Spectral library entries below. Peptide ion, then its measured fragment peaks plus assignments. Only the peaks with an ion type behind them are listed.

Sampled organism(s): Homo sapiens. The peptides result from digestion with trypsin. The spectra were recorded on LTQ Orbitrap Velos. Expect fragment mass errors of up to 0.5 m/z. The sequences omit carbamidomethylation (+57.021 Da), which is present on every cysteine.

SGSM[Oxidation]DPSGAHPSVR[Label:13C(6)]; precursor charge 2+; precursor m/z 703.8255
280.18(1)[y2]  350.11(5)[y3-NH3]  361.11(2)[b4-H2O]  367.23(2)[y3]
379.12(2)[b4]  457.33(18)[y9++]  464.30(60)[y4]  465.28(7)[y4 isotope]
476.12(9)[b5-H2O]  494.13(29)[b5]  495.17(5)[b5 isotope]  588.39(6)[y11++]
601.37(23)[y5]  602.36(5)[y5 isotope]  631.90(10)[y12++]  694.89(25)[precursor-H2O++]
729.40(8)[y7]  788.23(5)[b9-H2O]  806.28(9)[b9]  807.32(3)[b9 isotope]
816.44(5)[y8]  817.50(1)[y8 isotope]  913.47(100)[y9]  914.45(33)[y9 isotope]
925.29(5)[b10-H2O]  943.32(41)[b10]  944.31(16)[b10 isotope]  1028.48(7)[y10]
1029.48(3)[y10 isotope]  1040.41(1)[b11]  1226.44(4)[b13]  1227.49(2)[b13 isotope]
Posterior probability: 99%

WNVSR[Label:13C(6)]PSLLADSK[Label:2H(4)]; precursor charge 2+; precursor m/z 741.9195
238.08(16)[y2]  284.04(7)[b2-NH3]  301.07(10)[b2]  353.13(7)[y3]
424.18(10)[y4]  537.27(8)[y5]  542.29(4)[y10++]  648.66(9)[y12++]
649.30(27)[b5]  650.31(8)[y6]  732.60(62)[precursor-H2O++]  833.38(6)[b7]
834.40(16)[y8]  835.40(6)[y8 isotope]  918.46(3)[a8]  946.43(14)[b8]
947.41(5)[b8 isotope]  996.49(4)[y9]  1059.46(25)[b9]  1060.46(10)[b9 isotope]
1083.49(11)[y10]  1084.46(6)[y10 isotope]  1130.49(24)[b10]  1131.49(10)[b10 isotope]
1182.53(7)[y11]  1183.51(4)[y11 isotope]  1245.50(100)[b11]  1246.49(51)[b11 isotope]
1332.53(13)[b12]  1333.51(8)[b12 isotope]
Posterior probability: 99%

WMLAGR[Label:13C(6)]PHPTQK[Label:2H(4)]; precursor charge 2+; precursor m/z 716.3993
261.15(2)[y2-H2O]  262.10(3)[y2-NH3]  279.12(2)[y2]  290.05(7)[a2]
318.06(8)[b2]  380.17(2)[y3]  431.13(5)[b3]  459.22(12)[y4-H2O]
477.24(30)[y4]  478.24(7)[y4 isotope]  557.81(30)[y10++]  623.44(11)[y11++]
632.39(24)[b11-H2O++]  641.39(39)[b11++]  707.43(100)[precursor-H2O++]  721.30(3)[b6]
818.37(3)[b7]  927.41(4)[a8]  930.44(14)[y8]  931.42(6)[y8 isotope]
955.36(75)[b8]  956.37(28)[b8 isotope]  983.51(4)[y9-H2O]  1001.44(14)[y9]
1002.40(7)[y9 isotope]  1052.43(2)[b9]  1096.52(3)[y10-H2O]  1097.53(3)[y10-NH3]
1114.52(16)[y10]  1115.52(8)[y10 isotope]  1135.44(6)[b10-H2O]  1153.45(5)[b10]
1154.45(2)[b10 isotope]
Posterior probability: 99%